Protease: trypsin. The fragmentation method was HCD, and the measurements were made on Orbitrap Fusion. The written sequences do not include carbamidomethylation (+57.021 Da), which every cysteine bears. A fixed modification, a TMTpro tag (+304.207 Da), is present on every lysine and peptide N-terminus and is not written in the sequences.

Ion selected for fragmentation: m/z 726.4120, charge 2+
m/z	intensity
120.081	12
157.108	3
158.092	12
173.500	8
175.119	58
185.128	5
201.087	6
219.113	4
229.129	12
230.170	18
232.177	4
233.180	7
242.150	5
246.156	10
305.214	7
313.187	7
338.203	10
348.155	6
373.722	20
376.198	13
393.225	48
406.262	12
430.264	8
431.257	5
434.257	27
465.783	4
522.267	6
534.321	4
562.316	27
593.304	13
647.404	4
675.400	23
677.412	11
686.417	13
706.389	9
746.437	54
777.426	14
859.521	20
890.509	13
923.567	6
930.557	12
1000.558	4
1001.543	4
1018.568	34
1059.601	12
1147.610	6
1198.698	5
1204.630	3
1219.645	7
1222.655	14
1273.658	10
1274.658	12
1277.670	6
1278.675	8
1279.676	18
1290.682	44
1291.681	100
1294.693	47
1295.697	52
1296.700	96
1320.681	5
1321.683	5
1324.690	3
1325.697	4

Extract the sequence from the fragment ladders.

The precursor at m/z 726.4120, charge 2+, has a neutral mass of 1450.809 Da.

From a start of water plus a proton (19.018), the y ions read from the C-terminal end:
y1 175.119: +156.101 = R
y2 246.156: +71.037 = A
y3 393.225: +147.069 = F
y4 522.267: +129.042 = E
y5 593.304: +71.037 = A
y6 706.389: +113.085 = L/I
y7 777.426: +71.037 = A
y8 890.509: +113.083 = L/I
y9 1018.568: +128.059 = Q
From: last y ion; to: whole peptide (MH+); difference: 433.25 = E with the terminal +304.21

b series read N-terminus first; origin at a proton (1.007):
b1 434.257: +433.250 = E with the terminal +304.21
b2 562.316: +128.059 = Q
b3 675.400: +113.084 = L/I
b4 746.437: +71.037 = A
b5 859.521: +113.084 = L/I
b6 930.557: +71.036 = A
b7 1059.601: +129.044 = E
Remainder from the last b ion to MH+ minus water: 374.21 = a gap, left open

Matched to EQLAIAEFAR, 1450.810 Da calc. The masses do not tell L from I, so that choice is not read from the ladders.

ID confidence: firm, 99%
Marked peaks: immonium F (120.08), y1-H2O (157.11), y1-NH3 (158.09), y1 (175.12), internal-LA (185.13), internal-AE (201.09), internal-FA (219.11), y2-NH3 (229.13), internal-QL (242.15), y2 (246.16), cleaved tag (305.21), internal-QLA (313.19), internal-AEF (348.16), y3-NH3 (376.20), y3 (393.23), a1 (406.26), b1 (434.26), y4 (522.27), a2 (534.32), b2 (562.32), y5 (593.30), a3 (647.40), b3 (675.40), y6 (706.39), b4 (746.44), y7 (777.43), b5 (859.52), y8 (890.51), b6 (930.56), y9-H2O (1000.56), y9-NH3 (1001.54), y9 (1018.57), b7 (1059.60)